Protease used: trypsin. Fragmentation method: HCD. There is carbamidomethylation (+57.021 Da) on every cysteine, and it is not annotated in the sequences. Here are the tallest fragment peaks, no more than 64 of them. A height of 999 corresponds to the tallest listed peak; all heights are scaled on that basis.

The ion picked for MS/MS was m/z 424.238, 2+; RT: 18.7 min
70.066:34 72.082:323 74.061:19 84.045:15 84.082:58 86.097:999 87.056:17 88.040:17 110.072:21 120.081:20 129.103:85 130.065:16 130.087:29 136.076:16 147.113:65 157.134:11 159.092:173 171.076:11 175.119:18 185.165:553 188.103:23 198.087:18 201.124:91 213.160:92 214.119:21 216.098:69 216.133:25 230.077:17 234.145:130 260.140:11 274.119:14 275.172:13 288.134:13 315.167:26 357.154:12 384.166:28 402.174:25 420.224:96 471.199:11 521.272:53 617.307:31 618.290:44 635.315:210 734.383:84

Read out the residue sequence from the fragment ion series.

For the precursor at m/z 424.238 in charge state 2+, the neutral mass is 846.461 Da.

y ions read from the C-terminal end; the starting point is water plus a proton (19.018):
y1 147.113: +128.095 = K
y2 234.145: +87.032 = S
y3 420.224: +186.079 = W
y4 521.272: +101.048 = T
y5 635.315: +114.043 = N
y6 734.383: +99.068 = V
Spacing between the final y ion and MH+: 113.09 = L/I

The peptide matched here is LVNTWSK; its mass is calculated as 846.460 Da. The masses do not tell L from I, so that choice is not read from the ladders.

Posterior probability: 0.99
Peak identities: 147.113 [y1], 234.145 [y2], 420.224 [y3], 521.272 [y4], 635.315 [y5], 734.383 [y6], 213.160 [b2], 129.103 [y1-18], 130.087 [y1-17], 216.133 [y2-18], 617.307 [y5-18], 618.290 [y5-17], 185.165 [a2], 188.103 [internal-NT-28], 198.087 [internal-NT-18], 214.119 [internal-VN], 216.098 [internal-NT], 260.140 [internal-TW-28], 274.119 [internal-WS], 288.134 [internal-TW], 315.167 [internal-VNT], 384.166 [internal-NTW-18], 402.174 [internal-NTW], 72.082 [imm V], 74.061 [imm T], 84.082 [imm K-17], 86.097 [imm L/I], 87.056 [imm N], 159.092 [imm W]